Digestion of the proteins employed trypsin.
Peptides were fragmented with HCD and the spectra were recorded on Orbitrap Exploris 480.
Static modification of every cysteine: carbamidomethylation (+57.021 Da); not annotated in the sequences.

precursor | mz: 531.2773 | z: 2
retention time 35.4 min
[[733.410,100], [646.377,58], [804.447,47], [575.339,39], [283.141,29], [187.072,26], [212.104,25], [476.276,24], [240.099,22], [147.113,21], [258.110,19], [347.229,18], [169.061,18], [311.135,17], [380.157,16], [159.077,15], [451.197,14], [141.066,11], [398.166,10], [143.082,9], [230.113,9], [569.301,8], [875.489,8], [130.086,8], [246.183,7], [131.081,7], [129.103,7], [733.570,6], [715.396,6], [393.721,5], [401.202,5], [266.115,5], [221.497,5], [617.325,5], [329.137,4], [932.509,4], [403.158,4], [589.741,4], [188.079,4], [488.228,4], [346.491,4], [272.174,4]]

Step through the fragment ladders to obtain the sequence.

From precursor m/z 531.2773 and charge 2+, the neutral mass comes to 1060.540 Da.

y ions in order from the C-terminus, measured from water plus a proton (19.018):
y1 147.113: +128.095 = K
y2 246.183: +99.070 = V
y3 347.229: +101.046 = T
y4 476.276: +129.047 = E
y5 575.339: +99.063 = V
y6 646.377: +71.038 = A
y7 733.410: +87.033 = S
y8 804.447: +71.037 = A
y9 875.489: +71.042 = A
y10 932.509: +57.020 = G
Last y ion to whole peptide (MH+): 129.04 = E

Reading the b ions from the N-terminus, with a proton (1.007) as the start:
b 187.072: +186.065 = a gap (could be W, or A + D, or E + G, in either order)
b 258.110: +71.038 = A

Peptide matched to the spectrum: EGAASAVETVK, computed mass 1060.540 Da.

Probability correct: 99%
Ion assignments:
ion	m/z
y1-H2O	129.103
y1-NH3	130.086
internal AA	143.082
y1	147.113
a2	159.077
b2-H2O	169.061
b2	187.072
a3	230.113
b3-H2O	240.099
y2	246.183
b3	258.110
b4-H2O	311.135
y3	347.229
y8-H2O 2+	393.721
b5-H2O	398.166
internal AVET	401.202
y4	476.276
y5	575.339
y6	646.377
y7-H2O	715.396
y7	733.410
y8	804.447
y9	875.489
y10	932.509